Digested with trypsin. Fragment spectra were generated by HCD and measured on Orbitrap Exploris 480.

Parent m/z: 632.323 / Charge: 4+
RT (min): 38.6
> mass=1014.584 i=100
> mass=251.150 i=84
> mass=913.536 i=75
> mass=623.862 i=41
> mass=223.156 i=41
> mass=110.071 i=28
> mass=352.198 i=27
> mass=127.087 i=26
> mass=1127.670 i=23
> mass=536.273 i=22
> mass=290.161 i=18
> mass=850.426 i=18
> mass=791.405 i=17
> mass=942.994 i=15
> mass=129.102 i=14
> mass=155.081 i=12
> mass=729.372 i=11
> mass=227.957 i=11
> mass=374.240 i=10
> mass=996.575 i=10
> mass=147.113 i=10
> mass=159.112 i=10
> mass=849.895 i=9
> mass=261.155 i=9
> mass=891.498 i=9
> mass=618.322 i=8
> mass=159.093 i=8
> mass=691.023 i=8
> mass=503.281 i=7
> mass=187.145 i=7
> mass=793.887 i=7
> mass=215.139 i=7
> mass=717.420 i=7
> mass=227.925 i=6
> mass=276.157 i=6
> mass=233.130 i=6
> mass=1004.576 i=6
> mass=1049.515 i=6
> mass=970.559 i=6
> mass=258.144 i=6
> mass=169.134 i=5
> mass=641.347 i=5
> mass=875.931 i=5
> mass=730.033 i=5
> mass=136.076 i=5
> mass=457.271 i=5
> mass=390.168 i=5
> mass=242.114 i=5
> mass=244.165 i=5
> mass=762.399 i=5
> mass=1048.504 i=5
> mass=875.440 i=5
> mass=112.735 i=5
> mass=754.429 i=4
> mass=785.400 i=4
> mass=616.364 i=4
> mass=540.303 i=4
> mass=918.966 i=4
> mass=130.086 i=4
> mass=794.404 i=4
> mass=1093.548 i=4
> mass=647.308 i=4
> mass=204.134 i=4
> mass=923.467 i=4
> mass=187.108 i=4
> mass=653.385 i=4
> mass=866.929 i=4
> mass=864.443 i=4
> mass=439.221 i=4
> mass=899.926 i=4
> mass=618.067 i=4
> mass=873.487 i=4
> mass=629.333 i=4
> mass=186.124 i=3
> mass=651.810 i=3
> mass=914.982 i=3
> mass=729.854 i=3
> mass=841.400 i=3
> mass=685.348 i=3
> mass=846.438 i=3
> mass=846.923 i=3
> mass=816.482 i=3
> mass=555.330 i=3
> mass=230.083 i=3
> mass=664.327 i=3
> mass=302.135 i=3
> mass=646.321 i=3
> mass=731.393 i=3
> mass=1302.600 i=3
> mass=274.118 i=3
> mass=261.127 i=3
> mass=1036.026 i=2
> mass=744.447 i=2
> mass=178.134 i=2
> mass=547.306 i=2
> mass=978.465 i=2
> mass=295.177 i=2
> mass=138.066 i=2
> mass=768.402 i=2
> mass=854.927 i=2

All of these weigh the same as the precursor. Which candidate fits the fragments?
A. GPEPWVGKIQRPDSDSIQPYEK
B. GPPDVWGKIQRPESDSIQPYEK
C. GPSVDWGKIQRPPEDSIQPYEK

Chosen: C (GPSVDWGKIQRPPEDSIQPYEK). Number of matched b and y ions: 9 for A, 9 for B and 21 for C.

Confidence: 99%
Marked peaks:
127.087 a2
129.102 y1-H2O
130.086 y1-NH3
136.076 imm Y
147.113 y1
155.081 b2
159.093 imm W
242.114 b3
258.144 y2-H2O
276.157 y2
302.135 SVD internal
390.168 PYE internal
439.221 y3
536.273 y4
618.067 y21^4
618.322 y21^4 iso1
646.321 y5-H2O
647.308 y5-NH3
651.810 y11^2
664.327 y5
691.023 y17^3
729.372 y18^3
729.854 y12^2
762.399 y19^3
791.405 y20^3
793.887 y13^2
846.438 y7-H2O
850.426 y14^2
864.443 y7
866.929 b16-NH3^2
875.440 b16^2
923.467 b9-NH3
942.994 y16^2
1036.026 y17^2
1093.548 y18^2
1302.600 y11
Probably mixed in: HLTPVTLELGGK/2 at m/z 632.87, with y2 204.134, b2 251.150, y3 261.155, b3 352.198, y4 374.240, y5 503.281, y6 616.364, y8 816.482, b8 891.498, y9 913.536, b9 1004.576, y10 1014.584, y11 1127.670